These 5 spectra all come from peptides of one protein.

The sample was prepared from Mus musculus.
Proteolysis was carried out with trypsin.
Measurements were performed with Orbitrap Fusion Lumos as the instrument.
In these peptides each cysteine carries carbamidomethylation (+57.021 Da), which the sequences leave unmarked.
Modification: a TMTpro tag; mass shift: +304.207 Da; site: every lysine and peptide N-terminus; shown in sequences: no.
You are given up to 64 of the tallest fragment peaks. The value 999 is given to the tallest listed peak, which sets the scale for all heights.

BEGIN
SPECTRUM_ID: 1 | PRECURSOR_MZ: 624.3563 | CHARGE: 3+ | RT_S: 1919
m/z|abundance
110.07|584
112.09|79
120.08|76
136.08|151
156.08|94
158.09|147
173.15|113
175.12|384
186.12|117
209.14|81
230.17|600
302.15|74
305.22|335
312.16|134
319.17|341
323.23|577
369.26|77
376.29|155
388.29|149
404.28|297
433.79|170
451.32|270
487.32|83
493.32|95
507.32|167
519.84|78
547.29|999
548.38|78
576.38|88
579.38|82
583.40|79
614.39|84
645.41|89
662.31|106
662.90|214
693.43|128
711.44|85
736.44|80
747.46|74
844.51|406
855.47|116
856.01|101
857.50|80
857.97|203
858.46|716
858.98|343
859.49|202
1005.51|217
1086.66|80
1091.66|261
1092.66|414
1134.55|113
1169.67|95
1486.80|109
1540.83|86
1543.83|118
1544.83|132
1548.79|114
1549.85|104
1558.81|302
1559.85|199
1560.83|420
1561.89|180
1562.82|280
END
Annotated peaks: 175.12 (y1); 319.17 (y3); 547.29 (y5); 662.31 (y6); 1005.51 (y9); 1134.55 (y10); 369.26 (b1^2); 433.79 (b2^2); 507.32 (b3^2); 662.90 (b6^2); 158.09 (y1-17); 302.15 (y3-17); 1092.66 (b4-18); 312.16 (int. PVD); 112.09 (R-17 immonium); 120.08 (F immonium); 305.22 (whole tag)
Top candidate: KEFPVDVEGSR
Conf.: near certain, 99%

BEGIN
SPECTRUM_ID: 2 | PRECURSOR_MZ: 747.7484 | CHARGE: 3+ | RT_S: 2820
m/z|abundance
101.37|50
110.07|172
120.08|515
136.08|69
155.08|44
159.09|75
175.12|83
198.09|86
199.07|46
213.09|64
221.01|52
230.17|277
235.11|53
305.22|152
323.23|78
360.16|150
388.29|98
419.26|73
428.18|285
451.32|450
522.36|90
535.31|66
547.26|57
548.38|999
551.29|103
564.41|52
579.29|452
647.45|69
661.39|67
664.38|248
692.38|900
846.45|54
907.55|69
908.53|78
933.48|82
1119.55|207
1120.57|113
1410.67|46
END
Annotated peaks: 451.32 (y1); 548.38 (y2); 419.26 (b1); 579.29 (b2); 692.38 (b3); 846.45 (b5); 933.48 (b6); 1119.55 (b8); 551.29 (a2); 664.38 (a3); 155.08 (int. PG); 428.18 (int. PGSAD); 120.08 (F immonium); 305.22 (whole tag)
Top candidate: NCIPGSADFQSLVPK
Conf.: near certain, 99%

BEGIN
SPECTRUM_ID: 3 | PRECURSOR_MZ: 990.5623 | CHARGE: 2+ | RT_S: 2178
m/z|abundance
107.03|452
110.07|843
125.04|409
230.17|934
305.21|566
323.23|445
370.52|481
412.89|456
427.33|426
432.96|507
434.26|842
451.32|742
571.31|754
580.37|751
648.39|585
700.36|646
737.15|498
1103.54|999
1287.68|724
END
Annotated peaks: 451.32 (y1); 580.37 (y2); 434.26 (b1); 571.31 (b2); 700.36 (b3); 1103.54 (b6); 1287.68 (b8); 110.07 (H immonium); 305.21 (whole tag)
Top candidate: EHEQFQLAIEK
Conf.: near certain, 99%

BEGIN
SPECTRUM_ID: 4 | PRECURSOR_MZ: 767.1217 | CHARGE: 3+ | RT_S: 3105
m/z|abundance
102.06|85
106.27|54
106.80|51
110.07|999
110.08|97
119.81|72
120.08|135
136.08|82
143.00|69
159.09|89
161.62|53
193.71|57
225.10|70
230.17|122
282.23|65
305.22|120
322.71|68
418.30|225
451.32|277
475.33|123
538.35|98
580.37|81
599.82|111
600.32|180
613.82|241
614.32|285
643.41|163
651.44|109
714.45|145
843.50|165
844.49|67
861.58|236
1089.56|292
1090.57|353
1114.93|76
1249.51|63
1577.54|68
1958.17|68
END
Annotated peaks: 451.32 (y1); 538.35 (y2); 651.44 (y3); 861.58 (y5); 418.30 (b1); 475.33 (b2); 643.41 (b4); 714.45 (b5); 843.50 (b6); 1089.56 (b8); 613.82 (b9^2); 102.06 (E immonium); 110.07 (H immonium); 305.22 (whole tag); 614.32 (b9^2 13C); 1090.57 (b8 13C)
Top candidate: LGPAAEMDHVIPLLSK
Conf.: near certain, 99%

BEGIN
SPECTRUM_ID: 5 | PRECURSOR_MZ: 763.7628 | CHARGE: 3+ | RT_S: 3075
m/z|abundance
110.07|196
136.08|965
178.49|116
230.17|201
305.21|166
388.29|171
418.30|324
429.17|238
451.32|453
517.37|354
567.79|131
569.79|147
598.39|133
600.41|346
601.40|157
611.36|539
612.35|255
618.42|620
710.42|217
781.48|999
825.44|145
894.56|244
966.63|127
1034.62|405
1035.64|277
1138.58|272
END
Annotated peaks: 451.32 (y1); 710.42 (y3); 825.44 (y4); 1138.58 (y7); 569.79 (y7^2); 418.30 (b1); 517.37 (b2); 618.42 (b3); 781.48 (b4); 894.56 (b5); 600.41 (b3-18); 1034.62 (b7-18); 429.17 (int. PSED); 136.08 (Y immonium); 305.21 (whole tag)
Top candidate: LVTYLASVPSEDVCK
Conf.: near certain, 99%

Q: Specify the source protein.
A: Kalirin (Kalrn, A2CG49).